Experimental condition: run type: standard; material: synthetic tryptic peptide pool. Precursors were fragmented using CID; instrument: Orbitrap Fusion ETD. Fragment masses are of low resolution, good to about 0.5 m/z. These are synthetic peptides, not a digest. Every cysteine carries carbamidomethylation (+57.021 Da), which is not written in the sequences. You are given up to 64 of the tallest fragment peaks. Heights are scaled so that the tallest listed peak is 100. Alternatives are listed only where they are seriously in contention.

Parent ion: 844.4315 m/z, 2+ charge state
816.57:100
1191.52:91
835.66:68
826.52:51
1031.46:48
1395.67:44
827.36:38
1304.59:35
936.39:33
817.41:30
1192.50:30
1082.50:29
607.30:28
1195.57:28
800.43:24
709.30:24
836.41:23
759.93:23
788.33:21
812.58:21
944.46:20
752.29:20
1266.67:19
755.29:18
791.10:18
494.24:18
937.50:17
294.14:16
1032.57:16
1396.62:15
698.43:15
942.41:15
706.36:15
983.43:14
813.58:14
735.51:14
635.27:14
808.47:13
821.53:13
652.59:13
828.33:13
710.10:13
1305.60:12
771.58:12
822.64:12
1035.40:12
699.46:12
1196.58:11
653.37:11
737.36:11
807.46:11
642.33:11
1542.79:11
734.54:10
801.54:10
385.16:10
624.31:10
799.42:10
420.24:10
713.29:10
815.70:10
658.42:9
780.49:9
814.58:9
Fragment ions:
y4: 420.24
y7: 735.51
y9: 936.39
y10: 1035.40
b7: 752.29
b6-H2O: 635.27
b7-H2O: 734.54
b8-H2O: 821.53
parent-H2O^2: 835.66
y9 M+1: 937.50
Sequence: SALYFAVSNSDLSSVK
Probability correct: 0.90
Elemental formula: C75H118N18O26 | Precursor error: +1.2 ppm | Backbone bonds with an ion: 4 of 15 | Measured neutral mass: 1686.848 Da